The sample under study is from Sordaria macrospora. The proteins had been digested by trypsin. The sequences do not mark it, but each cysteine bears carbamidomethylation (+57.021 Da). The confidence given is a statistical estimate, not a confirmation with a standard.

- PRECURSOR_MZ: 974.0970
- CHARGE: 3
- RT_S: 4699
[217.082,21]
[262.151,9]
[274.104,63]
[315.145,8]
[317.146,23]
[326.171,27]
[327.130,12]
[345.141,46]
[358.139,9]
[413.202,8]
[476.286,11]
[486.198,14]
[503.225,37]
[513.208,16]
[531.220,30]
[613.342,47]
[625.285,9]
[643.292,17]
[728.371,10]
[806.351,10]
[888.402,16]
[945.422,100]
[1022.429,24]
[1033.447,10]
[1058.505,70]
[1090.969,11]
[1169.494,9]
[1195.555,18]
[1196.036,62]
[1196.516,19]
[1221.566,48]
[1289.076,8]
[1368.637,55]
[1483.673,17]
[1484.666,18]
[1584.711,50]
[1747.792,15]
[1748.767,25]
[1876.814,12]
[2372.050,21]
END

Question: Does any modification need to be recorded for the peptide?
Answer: Nope.

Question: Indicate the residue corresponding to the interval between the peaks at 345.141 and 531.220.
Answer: The interval measures 186.079 and matches tryptophan (W), residue mass 186.079.

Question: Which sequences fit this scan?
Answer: SEGAWPLDSTEYTDFYLGCDHTLSR
Estimated probability: 99%

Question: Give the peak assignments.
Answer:
y2: 262.151
y4: 476.286
y5: 613.342
y6: 728.371
y7: 888.402
y8: 945.422
y9: 1058.505
y10: 1221.566
y11: 1368.637
y12: 1483.673
y13: 1584.711
y15: 1876.814
b2: 217.082
b3: 274.104
b4: 345.141
b5: 531.220
y20-H2O: 2372.050
b4-H2O: 327.130
b5-H2O: 513.208
a4: 317.146
a5: 503.225
GAW internal: 315.145
PLD internal: 326.171
PLDS internal: 413.202
PLDSTE internal: 643.292
y12 13C: 1484.666

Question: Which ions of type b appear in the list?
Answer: b2, b3, b4 and b5.

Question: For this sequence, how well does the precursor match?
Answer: Error +1.2 ppm vs. calculated m/z 974.0959.

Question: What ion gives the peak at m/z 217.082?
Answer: m/z 217.082 is labelled b2, which refers to the first 2 residues (SE), charge 1+.

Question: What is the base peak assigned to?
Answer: Ion y8 is the peak at m/z 945.422: the last 8 residues (GCDHTLSR), charge 1+.